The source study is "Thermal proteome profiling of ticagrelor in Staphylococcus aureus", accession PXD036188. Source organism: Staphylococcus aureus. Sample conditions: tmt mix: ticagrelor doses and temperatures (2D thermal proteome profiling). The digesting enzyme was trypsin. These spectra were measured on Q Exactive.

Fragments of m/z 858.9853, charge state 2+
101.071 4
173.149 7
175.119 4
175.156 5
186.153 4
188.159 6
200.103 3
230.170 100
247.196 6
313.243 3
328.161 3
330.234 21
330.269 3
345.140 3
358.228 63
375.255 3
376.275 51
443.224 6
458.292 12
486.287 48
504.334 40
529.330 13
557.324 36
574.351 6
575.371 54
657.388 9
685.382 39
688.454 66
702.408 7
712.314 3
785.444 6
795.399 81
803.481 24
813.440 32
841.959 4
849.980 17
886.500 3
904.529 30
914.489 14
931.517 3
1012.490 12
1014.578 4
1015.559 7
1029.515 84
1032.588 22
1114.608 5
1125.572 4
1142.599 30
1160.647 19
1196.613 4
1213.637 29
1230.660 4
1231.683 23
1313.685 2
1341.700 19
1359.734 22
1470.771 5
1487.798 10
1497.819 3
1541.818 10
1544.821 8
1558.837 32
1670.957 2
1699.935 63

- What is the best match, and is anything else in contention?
  1. [TMT6plex]-QQAQQTDIAQK[TMT6plex] (prob. 0.99)

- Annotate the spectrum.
  101.071: immonium Q; 200.103: int. QA; 230.170: whole tag; 328.161: int. QAQ; 330.234: a1; 345.140: int. QTD; 358.228: b1; 376.275: y1; 458.292: a2; 486.287: b2; 504.334: y2; 529.330: a3; 557.324: b3; 575.371: y3; 657.388: a4; 685.382: b4; 688.454: y4; 785.444: a5; 803.481: y5; 813.440: b5; 849.980: prec-H2O++; 904.529: y6; 914.489: b6; 1012.490: b7-NH3; 1014.578: y7-H2O; 1015.559: y7-NH3; 1029.515: b7; 1032.588: y7; 1114.608: a8; 1125.572: b8-NH3; 1142.599: b8; 1160.647: y8; 1196.613: b9-NH3; 1213.637: b9; 1231.683: y9; 1341.700: b10; 1359.734: y10

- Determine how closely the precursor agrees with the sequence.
  Theoretical m/z = 858.9859, thus error = -0.7 ppm.

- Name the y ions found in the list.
  y1, y2, y3, y4, y5, y6, y7, y8, y9 and y10.

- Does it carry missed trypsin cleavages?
  None were missed.